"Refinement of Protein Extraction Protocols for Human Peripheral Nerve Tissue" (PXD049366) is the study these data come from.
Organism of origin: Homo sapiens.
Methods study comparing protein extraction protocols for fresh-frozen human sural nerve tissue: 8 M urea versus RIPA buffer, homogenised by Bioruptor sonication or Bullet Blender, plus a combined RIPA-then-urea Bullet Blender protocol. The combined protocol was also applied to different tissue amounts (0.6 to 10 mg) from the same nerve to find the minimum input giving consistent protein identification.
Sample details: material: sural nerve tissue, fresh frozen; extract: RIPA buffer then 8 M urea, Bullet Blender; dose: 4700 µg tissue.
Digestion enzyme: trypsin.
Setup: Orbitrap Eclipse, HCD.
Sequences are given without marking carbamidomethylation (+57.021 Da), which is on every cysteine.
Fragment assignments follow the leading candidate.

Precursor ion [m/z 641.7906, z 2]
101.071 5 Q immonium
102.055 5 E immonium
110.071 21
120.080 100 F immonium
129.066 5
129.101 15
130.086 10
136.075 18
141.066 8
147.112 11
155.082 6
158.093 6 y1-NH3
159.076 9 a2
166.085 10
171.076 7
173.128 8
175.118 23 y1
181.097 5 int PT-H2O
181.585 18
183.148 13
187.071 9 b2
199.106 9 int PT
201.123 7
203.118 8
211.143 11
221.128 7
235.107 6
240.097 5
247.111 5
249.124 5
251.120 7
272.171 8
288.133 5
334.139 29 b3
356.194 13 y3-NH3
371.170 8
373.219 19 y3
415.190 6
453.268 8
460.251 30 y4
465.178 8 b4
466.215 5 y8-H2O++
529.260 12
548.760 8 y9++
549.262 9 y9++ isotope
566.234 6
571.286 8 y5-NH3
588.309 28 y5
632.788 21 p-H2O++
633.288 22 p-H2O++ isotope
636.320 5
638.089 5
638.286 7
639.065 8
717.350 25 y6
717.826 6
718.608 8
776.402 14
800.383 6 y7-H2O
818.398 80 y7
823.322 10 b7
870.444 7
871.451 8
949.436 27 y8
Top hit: ADFMTEQSPTR
Chance of being right: 99%
Alternative assignments: -
Mods: none
Molecular formula: C53H83N15O20S
Bond coverage: 8 of 10
Species: Homo sapiens
Residues whose order the peaks leave open: A1-D2, P9-T10